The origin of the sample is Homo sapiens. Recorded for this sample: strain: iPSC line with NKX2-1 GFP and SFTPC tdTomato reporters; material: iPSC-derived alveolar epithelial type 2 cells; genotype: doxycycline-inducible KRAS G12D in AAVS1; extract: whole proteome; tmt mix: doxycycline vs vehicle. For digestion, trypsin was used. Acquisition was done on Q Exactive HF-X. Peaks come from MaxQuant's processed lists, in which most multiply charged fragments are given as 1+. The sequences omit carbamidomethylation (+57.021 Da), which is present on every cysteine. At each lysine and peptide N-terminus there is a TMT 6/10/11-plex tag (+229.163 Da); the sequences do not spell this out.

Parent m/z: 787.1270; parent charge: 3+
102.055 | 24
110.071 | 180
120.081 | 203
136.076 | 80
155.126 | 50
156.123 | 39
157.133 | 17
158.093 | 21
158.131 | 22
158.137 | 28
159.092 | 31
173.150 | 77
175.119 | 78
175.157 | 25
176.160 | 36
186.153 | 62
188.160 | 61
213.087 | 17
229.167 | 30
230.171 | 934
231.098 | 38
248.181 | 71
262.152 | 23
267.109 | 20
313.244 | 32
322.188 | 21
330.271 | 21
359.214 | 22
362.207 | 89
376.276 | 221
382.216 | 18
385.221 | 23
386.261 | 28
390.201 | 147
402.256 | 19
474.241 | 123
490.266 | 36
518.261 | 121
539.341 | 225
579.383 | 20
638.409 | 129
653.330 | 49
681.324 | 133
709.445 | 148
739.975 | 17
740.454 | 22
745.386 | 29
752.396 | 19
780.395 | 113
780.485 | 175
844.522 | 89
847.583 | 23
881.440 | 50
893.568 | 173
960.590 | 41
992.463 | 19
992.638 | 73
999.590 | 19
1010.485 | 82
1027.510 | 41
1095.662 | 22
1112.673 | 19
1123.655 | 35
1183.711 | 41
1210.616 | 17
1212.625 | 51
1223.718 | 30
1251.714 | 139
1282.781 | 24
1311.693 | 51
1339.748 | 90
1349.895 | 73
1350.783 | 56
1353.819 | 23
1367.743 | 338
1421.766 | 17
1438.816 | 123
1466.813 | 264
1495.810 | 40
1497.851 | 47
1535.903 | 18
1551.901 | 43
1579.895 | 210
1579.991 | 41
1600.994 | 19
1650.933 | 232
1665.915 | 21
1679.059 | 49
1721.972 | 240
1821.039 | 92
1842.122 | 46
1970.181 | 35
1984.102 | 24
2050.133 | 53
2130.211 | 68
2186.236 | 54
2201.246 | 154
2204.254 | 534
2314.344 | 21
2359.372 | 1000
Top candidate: CQYVTEKVLAAVYK
Probability correct: 99%
Not ruled out: n/a
Modified residues: only the fixed ones
Elemental formula: C100[13C]12H182N21[15N]3O28S
Calculated monoisotopic mass: 2358.3590 Da
Error: +0.1 ppm
Bond coverage: 13 of 13
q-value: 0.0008
Neutral mass: 2358.359 Da
Order taken from the database: none
Peaks accounted for: [(102.055, "immonium E"), (136.076, "immonium Y"), (213.087, "int. TE-H2O"), (230.171, "cleaved tag"), (231.098, "int. TE"), (362.207, "a(1)"), (376.276, "y(1)"), (390.201, "b(1)"), (490.266, "a(2)"), (518.261, "b(2)"), (539.341, "y(2)"), (638.409, "y(3)"), (653.330, "a(3)"), (681.324, "b(3)"), (709.445, "y(4)"), (739.975, "y(9)++"), (752.396, "a(4)"), (780.395, "b(4)"), (780.485, "y(5)"), (881.440, "b(5)"), (893.568, "y(6)"), (992.638, "y(7)"), (1010.485, "b(6)"), (1339.748, "a(7)"), (1349.895, "y(8)"), (1367.743, "b(7)"), (1438.816, "a(8)"), (1466.813, "b(8)"), (1551.901, "a(9)"), (1579.895, "b(9)"), (1579.991, "y(10)"), (1650.933, "b(10)"), (1679.059, "y(11)"), (1721.972, "b(11)"), (1821.039, "b(12)"), (1842.122, "y(12)"), (1970.181, "y(13)"), (1984.102, "b(13)"), (2359.372, "p")]